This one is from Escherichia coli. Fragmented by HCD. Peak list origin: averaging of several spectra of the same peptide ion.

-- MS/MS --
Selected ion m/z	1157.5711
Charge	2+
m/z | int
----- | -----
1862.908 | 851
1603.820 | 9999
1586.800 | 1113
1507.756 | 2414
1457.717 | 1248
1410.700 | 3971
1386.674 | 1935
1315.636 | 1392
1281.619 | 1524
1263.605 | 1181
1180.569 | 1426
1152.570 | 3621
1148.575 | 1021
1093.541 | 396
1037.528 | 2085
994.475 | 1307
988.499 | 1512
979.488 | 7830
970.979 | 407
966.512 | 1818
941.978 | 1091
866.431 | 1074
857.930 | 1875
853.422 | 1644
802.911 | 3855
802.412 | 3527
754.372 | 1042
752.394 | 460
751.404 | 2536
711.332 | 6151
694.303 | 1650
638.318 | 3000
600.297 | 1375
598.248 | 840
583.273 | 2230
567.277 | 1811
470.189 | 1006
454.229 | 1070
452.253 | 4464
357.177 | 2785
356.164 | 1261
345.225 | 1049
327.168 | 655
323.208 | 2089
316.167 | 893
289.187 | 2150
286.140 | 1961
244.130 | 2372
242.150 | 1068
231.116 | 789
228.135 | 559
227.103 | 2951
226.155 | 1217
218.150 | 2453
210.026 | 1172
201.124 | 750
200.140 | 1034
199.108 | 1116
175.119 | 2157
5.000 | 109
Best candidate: AGLDPEQPPKTWQDLADYAAK
How sure: confident, 99%
Lower-ranked matches: -
Modifications: none | Molecular formula: C104H156N26O34 | Theoretical neutral mass: 2313.1277 Da | Matched intensity: 68% | Cleavages seen: 16 of 20 | Organism: Escherichia coli
Annotation: 199.11 (internal PE-CO); 200.14 (y2-H2O); 201.12 (y2-NH3); 218.15 (y2); 226.16 (internal PK); 227.10 (internal PE); 242.15 (b3); 286.14 (internal GLD); 289.19 (y3); 323.21 (internal PPK); 357.18 (b4); 452.25 (y4); 454.23 (b5); 470.19 (internal DPEQ); 567.28 (y5); 583.27 (b6); 638.32 (y6); 694.30 (b7-NH3); 711.33 (b7); 751.40 (y7); 802.41 (y14 2+); 802.91 (y14 2+ isotope); 857.93 (y15-NH3 2+); 866.43 (y8); 970.98 (y17-NH3 2+); 979.49 (y17 2+); 994.48 (y9); 1093.54 (y19 2+); 1148.58 (precursor-H2O 2+); 1180.57 (y10); 1263.61 (y11-H2O); 1281.62 (y11); 1586.80 (y14-NH3); 1603.82 (y14); 1862.91 (b17)